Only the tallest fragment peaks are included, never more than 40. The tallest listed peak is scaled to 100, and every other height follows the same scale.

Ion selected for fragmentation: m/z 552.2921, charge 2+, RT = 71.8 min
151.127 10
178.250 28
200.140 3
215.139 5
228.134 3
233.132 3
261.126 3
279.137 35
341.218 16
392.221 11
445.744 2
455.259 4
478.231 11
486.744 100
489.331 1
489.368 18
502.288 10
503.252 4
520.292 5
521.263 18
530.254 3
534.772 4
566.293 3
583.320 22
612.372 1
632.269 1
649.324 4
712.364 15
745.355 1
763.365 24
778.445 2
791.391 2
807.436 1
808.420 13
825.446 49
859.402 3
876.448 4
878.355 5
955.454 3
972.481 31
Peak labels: y2 +M(ox)L 279.137, y3 +I 392.221, y4 +E 521.263, y5 +Q 649.324, y6 +N 763.365, y7 +I 876.448, b2 +NL 228.134, b3 +I 341.218, b4 +N 455.259, b5 +Q 583.320, b6 +E 712.364, b7 +I 825.446, b8 +M(ox) 972.481, y2-CH4SO 215.139, y2-H2O 261.126, y4-H2O 503.252, y6-H2O 745.355, b5-NH3 566.293, b7-H2O 807.436, b7-NH3 808.420, b8-NH3 955.454, a2 200.140, prec-CH4SO^2 520.292
Peptide matches:
- NLINQEIM(ox)L, 99%
PTMs: oxidation on M8
Calculated mass: 1102.5692 Da
Explained intensity: 57%
Taxon: Homo sapiens
Observed mass: 1102.570 Da
Order not shown by the fragments: N1-L2

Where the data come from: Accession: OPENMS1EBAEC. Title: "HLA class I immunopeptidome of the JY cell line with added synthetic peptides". The specimen is from Homo sapiens. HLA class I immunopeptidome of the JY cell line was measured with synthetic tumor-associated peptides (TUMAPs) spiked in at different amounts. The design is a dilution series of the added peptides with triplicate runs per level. The sample: strain: JY cell line. Digestion: none; peptides measured without protease treatment. The technique used to fragment the peptides was CID.